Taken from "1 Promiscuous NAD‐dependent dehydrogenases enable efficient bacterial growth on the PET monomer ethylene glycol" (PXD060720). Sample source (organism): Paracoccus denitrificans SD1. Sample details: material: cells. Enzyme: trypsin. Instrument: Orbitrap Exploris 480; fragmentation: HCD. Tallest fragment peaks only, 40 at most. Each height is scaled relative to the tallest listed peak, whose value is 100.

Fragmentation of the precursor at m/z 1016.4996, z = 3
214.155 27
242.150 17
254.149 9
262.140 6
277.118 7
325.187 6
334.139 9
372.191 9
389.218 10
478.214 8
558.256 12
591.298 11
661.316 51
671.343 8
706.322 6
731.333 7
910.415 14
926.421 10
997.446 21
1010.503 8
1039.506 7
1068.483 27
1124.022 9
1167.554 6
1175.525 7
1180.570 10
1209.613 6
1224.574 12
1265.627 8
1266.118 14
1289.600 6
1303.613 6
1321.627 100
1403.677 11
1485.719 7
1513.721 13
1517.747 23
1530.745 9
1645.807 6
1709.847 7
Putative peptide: QLFEGLLNEDDKGAPVPGVASGFDLSEDK - 0.99
Formula: C134H207N33O48
Error: -0.1 ppm
Matched intensity: 91%
Bond coverage: 17 of 28
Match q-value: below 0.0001
Neutral mass: 3046.477 Da
Residues whose order the peaks leave open: Q1-L2, G5-L6, N8-K12, G13-A14, P15-V16, G22-F23, S26-E27, D28-K29
Peak annotations: 214.155: a(2), 242.150: b(2), 254.149: int. VPG, 262.140: y(2), 277.118: int. FE, 325.187: int. GAPV, 334.139: int. FEG, 372.191: b(3)-NH3, 389.218: b(3), 478.214: y(4), 558.256: b(5)-NH3, 591.298: y(5), 661.316: y(13)++, 671.343: b(6)-NH3, 706.322: y(6), 910.415: y(8), 997.446: y(9), 1010.503: precursor-H2O+++, 1068.483: y(10), 1124.022: y(22)++, 1167.554: y(11), 1180.570: y(23)++, 1224.574: y(12), 1265.627: y(25)++, 1266.118: y(25)++ isotope, 1303.613: y(13)-H2O, 1321.627: y(13), 1403.677: y(27)++, 1513.721: b(14)-NH3, 1517.747: y(15), 1530.745: b(14), 1645.807: y(17), 1709.847: b(16)-NH3